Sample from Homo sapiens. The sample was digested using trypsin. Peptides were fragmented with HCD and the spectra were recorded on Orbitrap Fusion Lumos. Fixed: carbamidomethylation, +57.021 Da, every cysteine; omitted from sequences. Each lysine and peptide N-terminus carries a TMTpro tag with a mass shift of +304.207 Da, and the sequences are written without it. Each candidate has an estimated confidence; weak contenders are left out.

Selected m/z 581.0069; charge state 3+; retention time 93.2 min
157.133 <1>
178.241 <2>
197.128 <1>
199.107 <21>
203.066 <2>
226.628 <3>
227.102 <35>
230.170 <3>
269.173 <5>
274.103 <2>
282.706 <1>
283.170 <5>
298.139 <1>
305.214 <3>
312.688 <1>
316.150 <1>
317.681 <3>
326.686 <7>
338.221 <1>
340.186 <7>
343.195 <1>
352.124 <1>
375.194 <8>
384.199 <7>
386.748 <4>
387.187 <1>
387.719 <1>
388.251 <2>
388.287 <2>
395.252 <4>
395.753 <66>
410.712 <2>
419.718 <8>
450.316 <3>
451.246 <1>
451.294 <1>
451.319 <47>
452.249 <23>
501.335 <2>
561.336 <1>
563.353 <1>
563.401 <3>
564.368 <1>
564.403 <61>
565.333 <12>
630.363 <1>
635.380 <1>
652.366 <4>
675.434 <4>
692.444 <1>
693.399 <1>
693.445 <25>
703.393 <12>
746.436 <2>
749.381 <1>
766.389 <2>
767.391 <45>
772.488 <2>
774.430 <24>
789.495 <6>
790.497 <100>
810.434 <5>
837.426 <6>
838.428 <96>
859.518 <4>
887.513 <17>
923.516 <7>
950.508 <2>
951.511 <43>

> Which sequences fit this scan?
M[+15.9949]ISDAIPELK, almost certain

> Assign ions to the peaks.
int. PE-CO	199.107
int. SD	203.066
int. PE	227.102
int. SDA	274.103
y2++	282.706
int. ISD-H2O	298.139
intact tag	305.214
int. ISD	316.150
y3-H2O++	338.221
int. IPE	340.186
y4-H2O++	386.748
int. ISDA	387.187
y4++	395.753
y1	451.319
b1	452.249
b2-CH4SO	501.335
y2	564.403
b2	565.333
b3	652.366
y3-H2O	675.434
y3	693.445
b4-CH4SO	703.393
b4-H2O	749.381
b4	767.391
y4-H2O	772.488
b5-CH4SO	774.430
y4	790.497
a5	810.434
b5	838.428
b6-CH4SO	887.513
a6	923.516
b6	951.511

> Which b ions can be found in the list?
b1, b2, b3, b4, b5 and b6.

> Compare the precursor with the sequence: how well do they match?
The error is 0.0 ppm relative to the theoretical m/z of 581.0069.

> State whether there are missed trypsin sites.
None present.